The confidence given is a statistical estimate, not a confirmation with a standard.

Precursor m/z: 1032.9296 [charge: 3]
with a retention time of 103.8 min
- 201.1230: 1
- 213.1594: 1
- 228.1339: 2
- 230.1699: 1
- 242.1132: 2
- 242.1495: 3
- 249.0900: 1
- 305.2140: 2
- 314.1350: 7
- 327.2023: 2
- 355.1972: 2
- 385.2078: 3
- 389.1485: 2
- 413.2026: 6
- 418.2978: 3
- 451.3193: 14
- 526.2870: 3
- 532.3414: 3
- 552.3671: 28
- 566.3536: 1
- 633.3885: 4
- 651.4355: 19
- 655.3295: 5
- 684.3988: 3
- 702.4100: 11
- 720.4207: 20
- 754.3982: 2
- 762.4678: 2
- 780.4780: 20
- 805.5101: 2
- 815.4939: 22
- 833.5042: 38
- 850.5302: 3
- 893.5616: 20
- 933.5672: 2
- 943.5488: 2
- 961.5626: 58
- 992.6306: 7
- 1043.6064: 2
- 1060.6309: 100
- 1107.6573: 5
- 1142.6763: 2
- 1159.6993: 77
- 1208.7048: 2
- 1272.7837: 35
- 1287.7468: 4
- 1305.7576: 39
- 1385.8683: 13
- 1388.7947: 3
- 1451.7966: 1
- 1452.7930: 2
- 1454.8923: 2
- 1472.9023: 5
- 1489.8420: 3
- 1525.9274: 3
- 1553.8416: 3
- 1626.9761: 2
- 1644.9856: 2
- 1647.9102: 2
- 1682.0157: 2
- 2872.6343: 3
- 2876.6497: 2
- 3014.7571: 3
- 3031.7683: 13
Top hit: [TMTpro]-LNTSIQVVLLSATM[Oxidation]PTDVLEVTK[TMTpro]
Confidence: firm, 99%
Close rivals: none
Molecular formula: C125[13C]14H240N28[15N]4O43S; Theoretical neutral mass: 3095.7649 Da; Matched intensity: 93%; Bond coverage: 22 of 22; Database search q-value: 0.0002
Explained peaks: {"SI internal": 201.1230, "VL internal": 213.1594, "QV internal": 228.1339, "IQ internal": 242.1495, "TM[Oxidation] internal": 249.0900, "intact tag": 305.2140, "PTD internal": 314.1350, "QVV internal": 327.2023, "PTDV internal": 413.2026, "b1": 418.2978, "y1": 451.3193, "PTDVL internal": 526.2870, "b2": 532.3414, "y2": 552.3671, "b3": 633.3885, "y3": 651.4355, "PTDVLE internal": 655.3295, "b4-18": 702.4100, "b4": 720.4207, "y4-18": 762.4678, "y4": 780.4780, "a5": 805.5101, "b5-18": 815.4939, "b5": 833.5042, "y5": 893.5616, "a6": 933.5672, "b6-18": 943.5488, "b6": 961.5626, "y6": 992.6306, "b7-17": 1043.6064, "b7": 1060.6309, "y7": 1107.6573, "b8-17": 1142.6763, "b8": 1159.6993, "y8": 1208.7048, "b9": 1272.7837, "y9-18": 1287.7468, "y9": 1305.7576, "b10": 1385.8683, "y10-64": 1388.7947, "y10": 1452.7930, "b11-18": 1454.8923, "b11": 1472.9023, "y11-64": 1489.8420, "b12-18": 1525.9274, "y11": 1553.8416, "b13-18": 1626.9761, "b13": 1644.9856, "y13-64": 1647.9102}

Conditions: The biological material was derived from Rattus norvegicus. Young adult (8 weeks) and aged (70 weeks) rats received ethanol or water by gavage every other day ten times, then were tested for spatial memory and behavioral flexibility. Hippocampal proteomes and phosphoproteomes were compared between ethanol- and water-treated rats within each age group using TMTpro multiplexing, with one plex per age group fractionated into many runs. The enzyme used for digestion was trypsin. Source instrument: Q Exactive HF.